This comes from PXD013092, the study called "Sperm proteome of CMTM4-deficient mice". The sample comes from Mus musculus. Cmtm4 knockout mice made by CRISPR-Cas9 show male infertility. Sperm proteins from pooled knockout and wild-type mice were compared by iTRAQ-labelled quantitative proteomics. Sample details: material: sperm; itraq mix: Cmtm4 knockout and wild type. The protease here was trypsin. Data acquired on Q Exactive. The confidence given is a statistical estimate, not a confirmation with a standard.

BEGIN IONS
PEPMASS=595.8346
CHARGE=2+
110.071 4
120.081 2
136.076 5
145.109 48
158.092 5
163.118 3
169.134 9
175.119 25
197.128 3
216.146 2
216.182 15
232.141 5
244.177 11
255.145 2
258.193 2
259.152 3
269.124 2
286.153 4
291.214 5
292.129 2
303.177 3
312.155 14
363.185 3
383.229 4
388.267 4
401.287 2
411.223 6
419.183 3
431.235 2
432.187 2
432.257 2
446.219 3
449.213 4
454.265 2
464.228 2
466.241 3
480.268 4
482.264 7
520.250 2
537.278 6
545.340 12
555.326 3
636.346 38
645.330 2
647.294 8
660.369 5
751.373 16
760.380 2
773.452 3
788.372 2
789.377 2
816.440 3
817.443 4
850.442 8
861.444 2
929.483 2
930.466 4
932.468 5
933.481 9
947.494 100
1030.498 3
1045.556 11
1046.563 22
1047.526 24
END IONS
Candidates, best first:
1) (+144.10)-VPVDVAYQR: 99%
Modifications: an iTRAQ 4-plex tag on the N-terminus; Molecular formula: C51[13C]3H87N14[15N]O15; Calculated mass: 1189.6577 Da; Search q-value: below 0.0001; Organism: Mus musculus; Residues the ladder does not order: none
Peak annotations:
y_1	175.119
y_2	303.177
y_3	466.241
y_4	537.278
y_5	636.346
y_6	751.373
y_7	850.442
y_8	947.494
b_1	244.177
b_4	555.326
y_1-NH3	158.092
y_2-NH3	286.153
y_3-NH3	449.213
y_4-NH3	520.250
y_8-H2O	929.483
y_8-NH3	930.466
a_1	216.182
internal-PV-CO	169.134
internal-PV	197.128
internal-YQ	292.129
internal-PVD	312.155
internal-PVDV	411.223
internal-PVDVA	482.264
immonium Y	136.076
intact tag	145.109